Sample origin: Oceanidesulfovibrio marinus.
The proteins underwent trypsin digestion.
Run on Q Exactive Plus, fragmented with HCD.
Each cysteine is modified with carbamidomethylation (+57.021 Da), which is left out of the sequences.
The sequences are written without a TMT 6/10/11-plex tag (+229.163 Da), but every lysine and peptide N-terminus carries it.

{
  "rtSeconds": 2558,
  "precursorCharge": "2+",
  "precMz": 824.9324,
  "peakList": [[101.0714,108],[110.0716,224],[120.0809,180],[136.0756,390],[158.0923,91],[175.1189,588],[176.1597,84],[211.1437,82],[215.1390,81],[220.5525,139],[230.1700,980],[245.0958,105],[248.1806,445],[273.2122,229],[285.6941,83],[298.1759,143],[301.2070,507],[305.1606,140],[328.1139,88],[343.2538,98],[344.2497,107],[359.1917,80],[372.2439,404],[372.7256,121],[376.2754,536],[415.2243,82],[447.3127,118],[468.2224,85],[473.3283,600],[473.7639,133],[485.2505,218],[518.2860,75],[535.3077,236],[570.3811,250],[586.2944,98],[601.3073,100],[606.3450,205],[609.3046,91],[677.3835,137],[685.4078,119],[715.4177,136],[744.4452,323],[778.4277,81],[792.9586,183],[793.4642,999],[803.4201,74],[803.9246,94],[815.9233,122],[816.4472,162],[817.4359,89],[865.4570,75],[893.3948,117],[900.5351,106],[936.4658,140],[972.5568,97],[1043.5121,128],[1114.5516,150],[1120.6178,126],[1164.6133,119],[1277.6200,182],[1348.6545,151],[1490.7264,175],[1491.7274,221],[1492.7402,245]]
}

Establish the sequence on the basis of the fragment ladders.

The precursor has m/z 824.9324 and charge 2+, which gives a neutral mass of 1647.850 Da.

Stepping through the y ions from the C-terminus, beginning from water plus a proton (19.018):
y1 175.1189: +156.1011 = R
y3 485.2505: +310.1316 = a gap, perhaps F + Y
y? 1043.5121: +558.2616 = an unassigned stretch
y? 1114.5516: +71.0395 = A
y? 1277.6200: +163.0684 = Y
y? 1348.6545: +71.0345 = A
From the end of the y ladder to the whole peptide (MH+): 300.20 = A with the terminal +229.16

Reading the b ions from the N-terminus, with a proton (1.007) as the start:
b1 301.2070: +300.1997 = A with the terminal +229.16
b2 372.2439: +71.0369 = A
b3 535.3077: +163.0638 = Y
b4 606.3450: +71.0373 = A
b5 677.3835: +71.0385 = A
b6 778.4277: +101.0442 = T
b7 865.4570: +87.0293 = S
b? 1164.6133: +299.1563 = a gap, perhaps L/I + W
End of the b ladder to MH+ - H2O: 466.23 = an unassigned stretch

Putting the steps together: AAYAATS[299.1563][310.1316]R. This is not a full sequence.

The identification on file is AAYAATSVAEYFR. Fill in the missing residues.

The gap of 299.1563 is VAE, calculated 299.148.
The gap of 310.1316 is YF, calculated 310.132.
The whole peptide comes to 1647.846 Da, against 1647.850 measured.

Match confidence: 0.99
What each peak is:
| m/z | ion |
|---|---|
| 120.0809 | imm F |
| 136.0756 | imm Y |
| 158.0923 | y1-NH3 |
| 175.1189 | y1 |
| 230.1700 | whole tag |
| 273.2122 | a1 |
| 301.2070 | b1 |
| 305.1606 | y2-NH3 |
| 344.2497 | a2 |
| 359.1917 | int. ATSV |
| 372.2439 | b2 |
| 468.2224 | y3-NH3 |
| 485.2505 | y3 |
| 535.3077 | b3 |
| 606.3450 | b4 |
| 677.3835 | b5 |
| 778.4277 | b6 |
| 815.9233 | p-H2O^2 |
| 865.4570 | b7 |
| 1043.5121 | y9 |
| 1114.5516 | y10 |
| 1164.6133 | b10 |
| 1277.6200 | y11 |
| 1348.6545 | y12 |